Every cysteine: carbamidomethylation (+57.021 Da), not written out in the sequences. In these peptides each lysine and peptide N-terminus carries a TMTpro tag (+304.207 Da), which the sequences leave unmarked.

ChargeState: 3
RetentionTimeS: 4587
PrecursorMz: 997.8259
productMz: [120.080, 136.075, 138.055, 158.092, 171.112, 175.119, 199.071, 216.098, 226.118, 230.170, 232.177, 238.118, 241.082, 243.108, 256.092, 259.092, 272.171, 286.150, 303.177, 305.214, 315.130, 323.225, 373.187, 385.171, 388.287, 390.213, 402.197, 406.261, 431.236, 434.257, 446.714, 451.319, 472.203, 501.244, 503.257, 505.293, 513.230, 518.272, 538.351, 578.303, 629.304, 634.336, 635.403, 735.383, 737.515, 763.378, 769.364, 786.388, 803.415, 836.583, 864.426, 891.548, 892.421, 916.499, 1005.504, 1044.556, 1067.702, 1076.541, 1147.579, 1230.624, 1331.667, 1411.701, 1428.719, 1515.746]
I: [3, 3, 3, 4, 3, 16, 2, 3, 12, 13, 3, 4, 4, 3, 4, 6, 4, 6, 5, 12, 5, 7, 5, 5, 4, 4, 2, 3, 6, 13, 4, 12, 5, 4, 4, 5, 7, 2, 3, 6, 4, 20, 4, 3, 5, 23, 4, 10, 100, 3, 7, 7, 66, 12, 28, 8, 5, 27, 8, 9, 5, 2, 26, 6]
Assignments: y1 +R (175.119), y2 +Q (303.177), y3 +Q (431.236), y4 +F (578.303), y6 +PQ (803.415), y7 +I (916.499), y8 +Q (1044.556), y10 +GE (1230.624), y11 +T (1331.667), y12 +P (1428.719), y13 +S (1515.746), b1 +E (434.257), b2 +A (505.293), b3 +E (634.336), b4 +E (763.378), b5 +E (892.421), b6 +L (1005.504), b7 +A (1076.541), b8 +A (1147.579), y1-NH3 (158.092), y2-NH3 (286.150), y6-NH3 (786.388), y12-NH3 (1411.701), a1 (406.261), a4 (735.383), a5 (864.426), int(QS) (216.098), int(PQ) (226.118), int(EE-H2O) (241.082), int(GGQ) (243.108), int(EE) (259.092), int(GEQ) (315.130), int(PQF) (373.187), int(PTGE) (385.171), int(PQFQ) (501.244), int(PTGEQ) (513.230), int(PQFQQ) (629.304), F immonium (120.080), cleaved tag (305.214)
Best hit: EAEEELAASGGQSPTGEQIPQFQQR (prob. 0.99)
Calculated monoisotopic mass: 2990.4542 Da
Explained intensity: 81%
Protein's organism: Mus musculus
Neutral mass: 2990.456 Da
Order not shown by the fragments: S9-Q12, G16-E17, P20-Q21

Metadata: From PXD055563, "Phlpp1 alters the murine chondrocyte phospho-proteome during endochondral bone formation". Taxon: Mus musculus. Experimental condition: material: chondrocytes; extract: total protein (unenriched); fraction: 06. Proteins were cut into peptides with trypsin. The mass spectrometer used for acquisition was Orbitrap Fusion Lumos.